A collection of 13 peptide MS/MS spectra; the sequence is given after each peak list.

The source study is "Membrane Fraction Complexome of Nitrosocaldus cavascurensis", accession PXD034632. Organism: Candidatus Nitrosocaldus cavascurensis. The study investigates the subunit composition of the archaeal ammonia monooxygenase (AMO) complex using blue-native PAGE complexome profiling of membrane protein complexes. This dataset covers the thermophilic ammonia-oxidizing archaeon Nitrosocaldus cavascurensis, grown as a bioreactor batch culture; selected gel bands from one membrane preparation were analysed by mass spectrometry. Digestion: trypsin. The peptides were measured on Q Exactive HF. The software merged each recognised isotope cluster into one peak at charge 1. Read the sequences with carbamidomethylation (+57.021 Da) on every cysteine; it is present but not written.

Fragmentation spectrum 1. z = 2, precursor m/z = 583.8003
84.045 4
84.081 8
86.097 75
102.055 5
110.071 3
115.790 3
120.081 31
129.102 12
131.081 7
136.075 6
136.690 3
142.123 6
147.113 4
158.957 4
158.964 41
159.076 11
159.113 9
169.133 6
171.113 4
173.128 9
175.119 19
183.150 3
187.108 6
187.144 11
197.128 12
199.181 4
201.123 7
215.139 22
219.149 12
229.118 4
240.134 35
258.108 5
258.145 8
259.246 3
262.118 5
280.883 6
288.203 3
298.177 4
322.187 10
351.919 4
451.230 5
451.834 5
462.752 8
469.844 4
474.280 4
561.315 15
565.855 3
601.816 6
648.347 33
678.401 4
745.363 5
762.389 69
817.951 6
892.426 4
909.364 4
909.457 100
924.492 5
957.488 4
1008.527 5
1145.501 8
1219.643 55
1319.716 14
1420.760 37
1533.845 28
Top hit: ASVFNSSWLR, confident, 99%
Theoretical neutral mass: 1165.5880 Da; Share of listed intensity explained: 51%; Bond coverage: 8 of 9; Precursor neutral mass: 1165.586 Da
Identified fragments: y_1 (175.119), y_2 (288.203), y_3 (474.280), y_4 (561.315), y_5 (648.347), y_6 (762.389), y_7 (909.457), y_8 (1008.527), b_2 (159.076), b_3 (258.145), y_6-NH3 (745.363), y_7-NH3 (892.426), b_3-H2O (240.134), a_2 (131.081), SV-CO internal (159.113), SV internal (187.108), FN internal (262.118), imm L/I (86.097), imm F (120.081)

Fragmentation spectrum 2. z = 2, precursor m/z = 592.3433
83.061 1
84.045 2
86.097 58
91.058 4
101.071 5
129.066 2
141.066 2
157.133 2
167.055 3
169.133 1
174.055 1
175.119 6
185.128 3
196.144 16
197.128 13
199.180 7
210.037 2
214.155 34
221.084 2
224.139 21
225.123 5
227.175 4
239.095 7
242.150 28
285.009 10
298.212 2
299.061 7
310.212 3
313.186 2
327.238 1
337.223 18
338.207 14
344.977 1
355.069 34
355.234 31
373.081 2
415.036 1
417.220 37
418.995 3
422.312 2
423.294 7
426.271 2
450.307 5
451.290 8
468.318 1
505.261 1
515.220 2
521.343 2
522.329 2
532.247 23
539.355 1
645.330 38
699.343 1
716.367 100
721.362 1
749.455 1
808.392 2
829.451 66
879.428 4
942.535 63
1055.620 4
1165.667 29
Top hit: QLLIAIDGNAR, confident, 99%
Theoretical neutral mass: 1182.6721 Da; Share of listed intensity explained: 78%; Bond coverage: 8 of 10; Precursor neutral mass: 1182.672 Da
Identified fragments: y_1 (175.119), y_4 (417.220), y_5 (532.247), y_6 (645.330), y_7 (716.367), y_8 (829.451), y_9 (942.535), y_10 (1055.620), b_2 (242.150), b_3 (355.234), b_4 (468.318), b_5 (539.355), y_5-NH3 (515.220), y_7-NH3 (699.343), b_2-H2O (224.139), b_2-NH3 (225.123), b_3-H2O (337.223), b_3-NH3 (338.207), b_4-H2O (450.307), b_4-NH3 (451.290), b_5-H2O (521.343), b_5-NH3 (522.329), b_7-H2O (749.455), a_1 (101.071), a_2 (214.155), a_3 (327.238), IA-CO internal (157.133), IA internal (185.128), LL-CO internal (199.180), LL internal (227.175), LIA internal (298.212), imm Q-NH3 (84.045), imm L/I (86.097)

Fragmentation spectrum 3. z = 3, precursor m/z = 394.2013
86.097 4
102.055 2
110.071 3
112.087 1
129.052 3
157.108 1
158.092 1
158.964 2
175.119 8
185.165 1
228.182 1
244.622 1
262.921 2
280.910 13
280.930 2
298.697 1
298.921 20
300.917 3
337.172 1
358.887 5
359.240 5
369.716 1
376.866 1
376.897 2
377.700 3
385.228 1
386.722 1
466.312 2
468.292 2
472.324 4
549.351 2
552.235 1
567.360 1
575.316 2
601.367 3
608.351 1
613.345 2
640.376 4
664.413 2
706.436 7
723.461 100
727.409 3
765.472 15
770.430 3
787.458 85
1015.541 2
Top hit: M[+15.9949]HTGHEIAIR, probable, 90%
Theoretical neutral mass: 1179.5819 Da; Share of listed intensity explained: 11%; Bond coverage: 5 of 9; Precursor neutral mass: 1179.582 Da
Identified fragments: y_1 (175.119), y_3 (359.240), y_4 (472.324), y_5 (601.367), y_6++ (369.716), y_1-H2O (157.108), y_1-NH3 (158.092), y_9-H2O (1015.541), imm L/I (86.097), imm E (102.055), imm H (110.071), imm R-NH3 (112.087)

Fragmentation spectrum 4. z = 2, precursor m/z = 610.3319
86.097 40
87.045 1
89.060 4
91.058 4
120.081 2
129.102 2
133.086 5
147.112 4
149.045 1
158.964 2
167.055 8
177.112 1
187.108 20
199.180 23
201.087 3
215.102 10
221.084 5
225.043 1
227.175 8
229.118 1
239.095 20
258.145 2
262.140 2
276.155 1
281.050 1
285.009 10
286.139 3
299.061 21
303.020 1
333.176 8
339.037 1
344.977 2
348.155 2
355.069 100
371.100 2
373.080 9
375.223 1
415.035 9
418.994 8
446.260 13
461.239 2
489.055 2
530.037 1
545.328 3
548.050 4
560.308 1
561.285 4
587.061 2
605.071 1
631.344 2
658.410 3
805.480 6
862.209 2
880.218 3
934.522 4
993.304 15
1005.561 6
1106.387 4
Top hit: DVAEFIVAIDK, confident, 99%
Theoretical neutral mass: 1218.6496 Da; Share of listed intensity explained: 29%; Bond coverage: 9 of 10; Precursor neutral mass: 1218.649 Da
Identified fragments: y_1 (147.112), y_2 (262.140), y_3 (375.223), y_4 (446.260), y_5 (545.328), y_6 (658.410), y_7 (805.480), y_8 (934.522), y_9 (1005.561), b_2 (215.102), b_3 (286.139), y_1-H2O (129.102), a_2 (187.108), a_3 (258.145), AEF internal (348.155), AEFI internal (461.239), imm L/I (86.097), imm F (120.081)

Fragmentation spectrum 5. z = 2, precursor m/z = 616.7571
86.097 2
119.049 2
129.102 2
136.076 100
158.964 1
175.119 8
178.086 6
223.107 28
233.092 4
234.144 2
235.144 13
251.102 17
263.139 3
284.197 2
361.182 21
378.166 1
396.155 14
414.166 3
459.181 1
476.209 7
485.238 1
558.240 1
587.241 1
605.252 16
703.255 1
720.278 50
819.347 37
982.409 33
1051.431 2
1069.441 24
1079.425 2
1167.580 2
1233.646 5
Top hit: YSYVDEDGER, confident, 99%
Theoretical neutral mass: 1231.4993 Da; Share of listed intensity explained: 93%; Bond coverage: 8 of 9; Precursor neutral mass: 1231.500 Da
Identified fragments: y_1 (175.119), y_3 (361.182), y_4 (476.209), y_5 (605.252), y_6 (720.278), y_7 (819.347), y_8 (982.409), y_9 (1069.441), b_2 (251.102), b_3 (414.166), y_4-NH3 (459.181), y_5-H2O (587.241), y_6-NH3 (703.255), y_9-H2O (1051.431), b_2-H2O (233.092), b_3-H2O (396.155), a_2 (223.107), YV-CO internal (235.144), YV internal (263.139), YVD internal (378.166), imm Y (136.076)

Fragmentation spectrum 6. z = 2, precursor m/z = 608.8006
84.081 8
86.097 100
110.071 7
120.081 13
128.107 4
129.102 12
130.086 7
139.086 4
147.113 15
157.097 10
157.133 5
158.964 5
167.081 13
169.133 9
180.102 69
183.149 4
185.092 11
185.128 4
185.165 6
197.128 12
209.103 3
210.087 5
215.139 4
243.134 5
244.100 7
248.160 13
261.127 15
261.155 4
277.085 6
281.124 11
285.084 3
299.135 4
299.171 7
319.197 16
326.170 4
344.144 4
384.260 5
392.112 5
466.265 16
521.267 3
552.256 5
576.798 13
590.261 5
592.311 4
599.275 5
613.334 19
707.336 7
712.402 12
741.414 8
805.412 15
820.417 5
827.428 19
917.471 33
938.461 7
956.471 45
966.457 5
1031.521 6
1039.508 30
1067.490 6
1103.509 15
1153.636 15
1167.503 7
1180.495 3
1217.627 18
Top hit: IM[+15.9949]EDVFFATK, confident, 99%
Theoretical neutral mass: 1215.5846 Da; Share of listed intensity explained: 54%; Bond coverage: 9 of 9; Precursor neutral mass: 1215.587 Da
Identified fragments: y_1 (147.113), y_2 (248.160), y_3 (319.197), y_4 (466.265), y_5 (613.334), y_6 (712.402), y_7 (827.428), y_8 (956.471), y_9 (1103.509), y_9++ (552.256), b_2 (261.127), y_1-H2O (129.102), y_1-NH3 (130.086), y_8-H2O (938.461), y_9-CH4SO (1039.508), b_2-CH4SO (197.128), b_3-CH4SO (326.170), prec-CH4SO++ (576.798), M[+15.9949]E internal (277.085), EDV internal (344.144), M[+15.9949]ED internal (392.112), imm K-NH3 (84.081), imm L/I (86.097), imm F (120.081)

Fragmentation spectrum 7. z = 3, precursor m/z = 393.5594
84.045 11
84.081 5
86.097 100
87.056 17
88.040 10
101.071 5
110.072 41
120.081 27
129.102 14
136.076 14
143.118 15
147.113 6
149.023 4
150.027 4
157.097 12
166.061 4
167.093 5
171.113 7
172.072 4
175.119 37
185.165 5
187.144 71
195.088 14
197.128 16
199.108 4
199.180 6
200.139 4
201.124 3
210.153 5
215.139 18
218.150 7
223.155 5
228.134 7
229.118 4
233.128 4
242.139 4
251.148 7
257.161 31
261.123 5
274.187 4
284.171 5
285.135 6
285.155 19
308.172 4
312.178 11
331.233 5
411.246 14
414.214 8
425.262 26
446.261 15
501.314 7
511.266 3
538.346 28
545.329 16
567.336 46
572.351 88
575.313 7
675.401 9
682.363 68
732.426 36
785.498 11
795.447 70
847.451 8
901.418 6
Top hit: VGGGIIDGVHVR, confident, 99%
Theoretical neutral mass: 1177.6568 Da; Share of listed intensity explained: 49%; Bond coverage: 7 of 11; Precursor neutral mass: 1177.656 Da
Identified fragments: y_1 (175.119), y_2 (274.187), y_3 (411.246), y_5 (567.336), y_5++ (284.171), y_6 (682.363), y_7 (795.447), b_2 (157.097), y_2-NH3 (257.161), y_8-NH3++ (446.261), a_2 (129.102), GI-CO internal (143.118), GI internal (171.113), GGG internal (172.072), ID-CO internal (201.124), GGI internal (228.134), ID internal (229.118), GGGI internal (285.155), imm L/I (86.097), imm D (88.040), imm H (110.072)

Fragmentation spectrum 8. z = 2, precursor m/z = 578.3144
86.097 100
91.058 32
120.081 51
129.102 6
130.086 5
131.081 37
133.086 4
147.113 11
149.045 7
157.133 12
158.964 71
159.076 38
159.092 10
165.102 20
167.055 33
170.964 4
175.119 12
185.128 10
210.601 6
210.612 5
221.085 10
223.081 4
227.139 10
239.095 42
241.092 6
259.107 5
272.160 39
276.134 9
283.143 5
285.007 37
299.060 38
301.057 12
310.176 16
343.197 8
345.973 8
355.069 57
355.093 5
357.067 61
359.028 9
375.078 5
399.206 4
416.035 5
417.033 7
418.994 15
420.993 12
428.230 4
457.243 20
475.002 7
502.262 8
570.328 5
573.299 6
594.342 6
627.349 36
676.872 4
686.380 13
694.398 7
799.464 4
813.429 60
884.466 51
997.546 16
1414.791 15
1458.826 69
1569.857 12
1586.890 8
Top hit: SALAWGLFYK, confident, 99%
Theoretical neutral mass: 1154.6124 Da; Share of listed intensity explained: 43%; Bond coverage: 8 of 9; Precursor neutral mass: 1154.614 Da
Identified fragments: y_1 (147.113), y_2 (310.176), y_3 (457.243), y_4 (570.328), y_5 (627.349), y_6 (813.429), y_7 (884.466), y_8 (997.546), b_2 (159.076), b_3 (272.160), b_4 (343.197), y_1-H2O (129.102), y_1-NH3 (130.086), a_2 (131.081), AL-CO internal (157.133), AL internal (185.128), LAWG internal (428.230), imm L/I (86.097), imm F (120.081), imm W (159.092)

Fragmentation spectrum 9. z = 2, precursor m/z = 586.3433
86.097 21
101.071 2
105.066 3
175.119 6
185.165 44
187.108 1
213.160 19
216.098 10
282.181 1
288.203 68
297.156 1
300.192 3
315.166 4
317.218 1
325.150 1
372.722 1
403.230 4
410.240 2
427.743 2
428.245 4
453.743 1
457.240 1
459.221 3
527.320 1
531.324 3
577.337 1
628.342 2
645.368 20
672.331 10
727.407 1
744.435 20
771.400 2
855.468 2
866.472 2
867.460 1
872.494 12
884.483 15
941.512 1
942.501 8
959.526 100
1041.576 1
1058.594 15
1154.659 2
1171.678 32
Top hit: LVSQVNKDLR, confident, 99%
Theoretical neutral mass: 1170.6721 Da; Share of listed intensity explained: 94%; Bond coverage: 9 of 9; Precursor neutral mass: 1170.672 Da
Identified fragments: y_1 (175.119), y_2 (288.203), y_3 (403.230), y_4 (531.324), y_5 (645.368), y_6 (744.435), y_6++ (372.722), y_7 (872.494), y_8 (959.526), y_9 (1058.594), b_2 (213.160), b_3 (300.192), b_5 (527.320), b_8 (884.483), y_5-NH3 (628.342), y_6-NH3 (727.407), y_7-NH3 (855.468), y_7-H2O++ (427.743), y_8-H2O (941.512), y_8-NH3 (942.501), y_9-NH3 (1041.576), b_3-H2O (282.181), b_4-H2O (410.240), b_8-H2O (866.472), b_8-NH3 (867.460), a_2 (185.165), prec-H2O++ (577.337), prec (1171.678), VS internal (187.108), SQ internal (216.098), VSQ-H2O internal (297.156), VSQ internal (315.166), VNKD internal (457.240), imm L/I (86.097), imm Q (101.071)

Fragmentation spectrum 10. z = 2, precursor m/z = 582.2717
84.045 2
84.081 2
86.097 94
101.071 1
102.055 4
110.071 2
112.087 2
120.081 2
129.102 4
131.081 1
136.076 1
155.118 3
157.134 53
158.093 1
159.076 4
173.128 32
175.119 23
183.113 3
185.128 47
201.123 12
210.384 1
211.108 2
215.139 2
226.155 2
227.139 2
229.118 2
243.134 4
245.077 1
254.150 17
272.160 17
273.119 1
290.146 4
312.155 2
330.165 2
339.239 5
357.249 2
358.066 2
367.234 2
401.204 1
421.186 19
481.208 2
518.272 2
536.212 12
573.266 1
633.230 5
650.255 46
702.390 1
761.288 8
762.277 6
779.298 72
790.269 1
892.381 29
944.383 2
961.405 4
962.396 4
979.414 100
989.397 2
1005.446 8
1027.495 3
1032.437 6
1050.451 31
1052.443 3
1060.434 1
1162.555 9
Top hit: LASLENDMDR, confident, 99%
Theoretical neutral mass: 1162.5288 Da; Share of listed intensity explained: 91%; Bond coverage: 9 of 9; Precursor neutral mass: 1162.529 Da
Identified fragments: y_1 (175.119), y_2 (290.146), y_3 (421.186), y_4 (536.212), y_5 (650.255), y_6 (779.298), y_7 (892.381), y_8 (979.414), y_9 (1050.451), b_2 (185.128), b_3 (272.160), y_1-NH3 (158.093), y_2-NH3 (273.119), y_5-NH3 (633.230), y_6-H2O (761.288), y_6-NH3 (762.277), y_8-H2O (961.405), y_8-NH3 (962.396), y_8-H2O++ (481.208), y_9-H2O (1032.437), b_3-H2O (254.150), b_4-H2O (367.234), a_2 (157.134), prec-H2O++ (573.266), AS-CO internal (131.081), AS internal (159.076), SL-CO internal (173.128), SL-H2O internal (183.113), SL internal (201.123), LE-CO internal (215.139), LE internal (243.134), SLE-H2O internal (312.155), SLE internal (330.165), ASLE internal (401.204), imm E-H2O (84.045), imm L/I (86.097), imm E (102.055), imm R-NH3 (112.087)

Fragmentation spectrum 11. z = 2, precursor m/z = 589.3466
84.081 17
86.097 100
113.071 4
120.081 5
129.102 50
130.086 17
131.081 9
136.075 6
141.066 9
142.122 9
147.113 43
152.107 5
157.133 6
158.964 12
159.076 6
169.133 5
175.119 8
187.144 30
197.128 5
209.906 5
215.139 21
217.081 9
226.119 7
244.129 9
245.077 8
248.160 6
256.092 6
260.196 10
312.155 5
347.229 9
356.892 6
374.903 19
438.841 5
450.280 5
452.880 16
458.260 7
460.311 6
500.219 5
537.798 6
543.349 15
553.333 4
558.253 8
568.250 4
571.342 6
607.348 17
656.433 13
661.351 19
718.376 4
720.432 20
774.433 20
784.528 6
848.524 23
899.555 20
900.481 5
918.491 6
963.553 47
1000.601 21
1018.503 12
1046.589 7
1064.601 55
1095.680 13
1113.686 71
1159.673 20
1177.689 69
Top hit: LTDKIM[+15.9949]LSIK, confident, 99%
Theoretical neutral mass: 1176.6788 Da; Share of listed intensity explained: 66%; Bond coverage: 9 of 9; Precursor neutral mass: 1176.679 Da
Identified fragments: y_1 (147.113), y_2 (260.196), y_3 (347.229), y_4 (460.311), y_5 (607.348), y_6 (720.432), y_7 (848.524), y_8 (963.553), y_9 (1064.601), b_2 (215.139), b_4 (458.260), b_5 (571.342), b_6 (718.376), b_8 (918.491), y_1-H2O (129.102), y_1-NH3 (130.086), y_6-CH4SO (656.433), y_7-CH4SO (784.528), y_8-CH4SO (899.555), y_9-CH4SO (1000.601), y_9-H2O (1046.589), b_2-H2O (197.128), b_3-H2O (312.155), b_5-H2O (553.333), b_8-H2O (900.481), a_2 (187.144), a_5 (543.349), prec (1177.689), TD internal (217.081), DK internal (244.129), imm K-NH3 (84.081), imm L/I (86.097)

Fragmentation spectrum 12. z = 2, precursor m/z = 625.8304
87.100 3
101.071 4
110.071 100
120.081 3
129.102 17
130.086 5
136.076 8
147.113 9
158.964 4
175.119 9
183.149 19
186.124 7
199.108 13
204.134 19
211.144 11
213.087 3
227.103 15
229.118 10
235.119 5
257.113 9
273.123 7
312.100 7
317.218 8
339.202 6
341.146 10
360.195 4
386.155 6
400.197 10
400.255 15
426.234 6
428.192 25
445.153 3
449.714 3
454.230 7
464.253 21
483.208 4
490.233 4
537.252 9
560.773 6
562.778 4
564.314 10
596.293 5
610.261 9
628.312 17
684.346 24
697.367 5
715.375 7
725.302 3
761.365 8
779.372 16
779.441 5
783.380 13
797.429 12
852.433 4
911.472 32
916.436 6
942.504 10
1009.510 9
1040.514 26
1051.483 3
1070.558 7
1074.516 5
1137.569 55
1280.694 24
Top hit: IPENLFNFTR, confident, 99%
Theoretical neutral mass: 1249.6455 Da; Share of listed intensity explained: 29%; Bond coverage: 6 of 9; Precursor neutral mass: 1249.646 Da
Identified fragments: y_1 (175.119), y_5 (684.346), y_6 (797.429), y_7 (911.472), y_8 (1040.514), y_9 (1137.569), b_2 (211.144), b_4 (454.230), y_9-NH3++ (560.773), a_2 (183.149), a_4 (426.234), PEN internal (341.146), imm F (120.081)

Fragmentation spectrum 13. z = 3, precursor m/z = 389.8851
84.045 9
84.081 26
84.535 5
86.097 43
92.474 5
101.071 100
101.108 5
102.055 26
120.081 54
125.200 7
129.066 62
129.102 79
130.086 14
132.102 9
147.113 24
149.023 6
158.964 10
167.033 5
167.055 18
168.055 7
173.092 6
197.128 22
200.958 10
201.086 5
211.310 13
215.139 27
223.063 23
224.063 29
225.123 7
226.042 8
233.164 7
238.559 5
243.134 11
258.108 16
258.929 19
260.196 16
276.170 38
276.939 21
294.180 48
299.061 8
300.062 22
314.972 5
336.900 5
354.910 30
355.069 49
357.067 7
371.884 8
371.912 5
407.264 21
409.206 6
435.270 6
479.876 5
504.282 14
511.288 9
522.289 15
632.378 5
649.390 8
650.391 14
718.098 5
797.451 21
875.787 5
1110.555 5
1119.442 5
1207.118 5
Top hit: GAEIFKLDFK, confident, 99%
Theoretical neutral mass: 1166.6336 Da; Share of listed intensity explained: 55%; Bond coverage: 8 of 9; Precursor neutral mass: 1166.633 Da
Identified fragments: y_1 (147.113), y_2 (294.180), y_3 (409.206), y_4 (522.289), y_5 (650.391), y_6 (797.451), b_2 (129.066), b_3 (258.108), y_1-H2O (129.102), y_1-NH3 (130.086), y_2-H2O (276.170), y_4-H2O (504.282), y_5-H2O (632.378), a_2 (101.071), imm E-H2O (84.045), imm K-NH3 (84.081), imm L/I (86.097), imm K (101.108), imm E (102.055), imm F (120.081)